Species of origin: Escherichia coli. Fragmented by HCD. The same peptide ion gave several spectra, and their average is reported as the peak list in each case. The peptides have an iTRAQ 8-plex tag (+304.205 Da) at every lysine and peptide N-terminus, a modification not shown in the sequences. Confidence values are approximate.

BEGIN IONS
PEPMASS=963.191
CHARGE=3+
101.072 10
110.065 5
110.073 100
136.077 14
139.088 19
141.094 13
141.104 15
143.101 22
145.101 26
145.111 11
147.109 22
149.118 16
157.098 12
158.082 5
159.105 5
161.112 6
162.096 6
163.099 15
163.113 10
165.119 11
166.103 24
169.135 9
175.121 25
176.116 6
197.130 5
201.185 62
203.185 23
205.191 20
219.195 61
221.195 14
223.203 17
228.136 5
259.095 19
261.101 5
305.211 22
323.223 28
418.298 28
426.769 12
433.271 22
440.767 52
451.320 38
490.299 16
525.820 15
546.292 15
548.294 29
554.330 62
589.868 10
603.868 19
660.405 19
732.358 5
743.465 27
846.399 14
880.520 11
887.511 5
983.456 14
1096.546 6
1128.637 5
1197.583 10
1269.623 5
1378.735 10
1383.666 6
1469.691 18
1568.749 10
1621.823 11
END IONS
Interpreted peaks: imm. H at 110.07, y1 at 175.12, int VAG at 228.14, tag ion at 305.21, b1 at 418.30, b5++ at 440.77, b6++ at 490.30, b7++ at 525.82, y4 at 546.29, b8++ at 554.33, b9++ at 603.87, b10++ at 660.41, y6 at 732.36, b4 at 743.47, y7 at 846.40, b5 at 880.52, b15-H2O++ at 887.51, y8 at 983.46, y9 at 1096.55, y10 at 1197.58, y13 at 1469.69
Potential peptides:
1. LEPVHVAGVLVSNATLHNADEIER, 0.99
Calculated mass: 2886.5506 Da
Matched intensity: 41%
Cleavages seen: 16 of 23
Species: Escherichia coli